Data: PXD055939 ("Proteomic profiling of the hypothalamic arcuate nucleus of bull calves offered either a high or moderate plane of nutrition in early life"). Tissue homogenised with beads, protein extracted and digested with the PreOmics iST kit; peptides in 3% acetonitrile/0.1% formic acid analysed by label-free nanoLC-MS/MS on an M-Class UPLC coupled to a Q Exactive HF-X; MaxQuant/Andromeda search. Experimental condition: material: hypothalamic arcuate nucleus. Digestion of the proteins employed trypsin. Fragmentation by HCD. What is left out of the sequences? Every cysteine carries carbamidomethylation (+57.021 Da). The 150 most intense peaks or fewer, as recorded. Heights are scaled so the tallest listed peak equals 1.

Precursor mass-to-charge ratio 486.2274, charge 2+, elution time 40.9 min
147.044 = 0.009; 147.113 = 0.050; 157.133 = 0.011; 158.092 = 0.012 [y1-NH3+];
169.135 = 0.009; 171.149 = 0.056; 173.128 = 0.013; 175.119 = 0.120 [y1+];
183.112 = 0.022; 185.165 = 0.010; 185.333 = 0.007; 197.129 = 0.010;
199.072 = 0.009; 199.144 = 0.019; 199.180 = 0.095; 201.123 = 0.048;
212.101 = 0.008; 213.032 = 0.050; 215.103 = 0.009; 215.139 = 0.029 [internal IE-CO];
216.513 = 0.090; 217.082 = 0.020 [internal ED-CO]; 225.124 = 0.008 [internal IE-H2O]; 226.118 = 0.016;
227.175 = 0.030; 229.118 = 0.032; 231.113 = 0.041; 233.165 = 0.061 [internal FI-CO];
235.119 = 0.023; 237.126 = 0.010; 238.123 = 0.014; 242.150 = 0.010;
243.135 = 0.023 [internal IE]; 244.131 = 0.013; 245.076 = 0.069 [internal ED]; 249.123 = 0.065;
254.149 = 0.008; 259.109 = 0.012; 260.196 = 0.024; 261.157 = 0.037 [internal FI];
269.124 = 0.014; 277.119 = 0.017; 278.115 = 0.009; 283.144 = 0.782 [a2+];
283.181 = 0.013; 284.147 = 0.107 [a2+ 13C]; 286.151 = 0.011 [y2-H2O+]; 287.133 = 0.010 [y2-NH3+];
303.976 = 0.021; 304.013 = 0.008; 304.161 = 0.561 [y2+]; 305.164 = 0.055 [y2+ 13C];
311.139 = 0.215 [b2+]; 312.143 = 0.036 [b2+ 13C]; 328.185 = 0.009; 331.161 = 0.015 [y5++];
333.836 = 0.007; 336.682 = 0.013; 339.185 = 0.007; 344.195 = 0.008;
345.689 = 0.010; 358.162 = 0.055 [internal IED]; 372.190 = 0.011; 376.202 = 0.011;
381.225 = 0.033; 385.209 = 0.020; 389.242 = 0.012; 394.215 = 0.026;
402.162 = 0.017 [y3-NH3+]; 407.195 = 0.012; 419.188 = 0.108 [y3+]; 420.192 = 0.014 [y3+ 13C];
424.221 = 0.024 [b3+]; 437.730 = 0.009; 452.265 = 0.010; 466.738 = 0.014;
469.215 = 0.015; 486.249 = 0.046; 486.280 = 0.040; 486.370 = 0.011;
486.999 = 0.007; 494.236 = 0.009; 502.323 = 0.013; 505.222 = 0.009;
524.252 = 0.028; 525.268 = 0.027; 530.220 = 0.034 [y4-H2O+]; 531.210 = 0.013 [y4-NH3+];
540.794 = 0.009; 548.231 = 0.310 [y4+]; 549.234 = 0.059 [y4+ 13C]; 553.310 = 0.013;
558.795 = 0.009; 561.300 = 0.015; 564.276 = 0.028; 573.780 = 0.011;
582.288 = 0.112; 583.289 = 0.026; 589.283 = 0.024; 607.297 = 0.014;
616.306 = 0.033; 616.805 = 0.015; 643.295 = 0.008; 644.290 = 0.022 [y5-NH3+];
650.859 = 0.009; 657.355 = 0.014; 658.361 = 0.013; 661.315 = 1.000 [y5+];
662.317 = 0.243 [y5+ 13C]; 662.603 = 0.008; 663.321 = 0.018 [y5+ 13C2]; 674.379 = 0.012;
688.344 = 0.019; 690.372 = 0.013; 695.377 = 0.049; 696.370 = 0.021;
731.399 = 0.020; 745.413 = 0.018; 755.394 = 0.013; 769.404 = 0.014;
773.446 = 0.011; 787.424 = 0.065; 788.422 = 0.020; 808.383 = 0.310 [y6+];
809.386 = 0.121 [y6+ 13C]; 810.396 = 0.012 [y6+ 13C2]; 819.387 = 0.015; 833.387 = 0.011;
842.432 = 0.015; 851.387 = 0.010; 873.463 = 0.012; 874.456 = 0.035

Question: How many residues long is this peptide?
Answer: It has 7 residues.

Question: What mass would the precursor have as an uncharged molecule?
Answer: 970.440 Da, i.e. (m/z − 1.00728) × 2.

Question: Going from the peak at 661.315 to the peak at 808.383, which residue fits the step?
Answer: Gap: 147.068 | Match: phenylalanine (F) | Residue mass: 147.068

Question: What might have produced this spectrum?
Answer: YFIEDER (confidence 99%)
Looks chimeric with: LLDELSPHTAPHK (3+), giving 147.113 [y1+]; 227.175 [b2+]; 381.225 [y3+]; 452.265 [y4+]; 553.310 [y5+]; 690.372 [y6+]; 787.424 [y7+]; 874.456 [y8+]